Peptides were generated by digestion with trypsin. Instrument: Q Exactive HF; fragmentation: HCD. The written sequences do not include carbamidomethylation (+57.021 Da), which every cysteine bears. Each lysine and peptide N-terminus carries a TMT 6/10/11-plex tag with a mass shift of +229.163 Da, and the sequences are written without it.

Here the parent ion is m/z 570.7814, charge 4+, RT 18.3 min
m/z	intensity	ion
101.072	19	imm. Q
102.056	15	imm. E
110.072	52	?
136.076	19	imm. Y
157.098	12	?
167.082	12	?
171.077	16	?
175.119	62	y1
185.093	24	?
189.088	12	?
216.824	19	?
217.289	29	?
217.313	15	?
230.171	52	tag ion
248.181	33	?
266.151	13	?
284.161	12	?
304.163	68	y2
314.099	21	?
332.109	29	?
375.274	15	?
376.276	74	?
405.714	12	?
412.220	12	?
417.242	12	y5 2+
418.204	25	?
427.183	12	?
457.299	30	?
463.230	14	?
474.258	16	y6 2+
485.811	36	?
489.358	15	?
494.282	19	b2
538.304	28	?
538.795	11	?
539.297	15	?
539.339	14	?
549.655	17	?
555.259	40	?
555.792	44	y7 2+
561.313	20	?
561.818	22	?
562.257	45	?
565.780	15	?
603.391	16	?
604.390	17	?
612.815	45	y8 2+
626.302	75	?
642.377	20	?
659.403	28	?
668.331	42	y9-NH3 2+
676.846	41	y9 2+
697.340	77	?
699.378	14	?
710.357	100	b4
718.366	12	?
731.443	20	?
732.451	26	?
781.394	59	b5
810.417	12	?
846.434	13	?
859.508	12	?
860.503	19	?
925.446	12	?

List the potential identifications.
TYTDAM(ox)QNYNGKDER
Confidence: high
Could also be: none found

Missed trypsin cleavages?
1 found, after K12.

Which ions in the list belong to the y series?
y1, y2, y5, y6, y7, y8 and y9.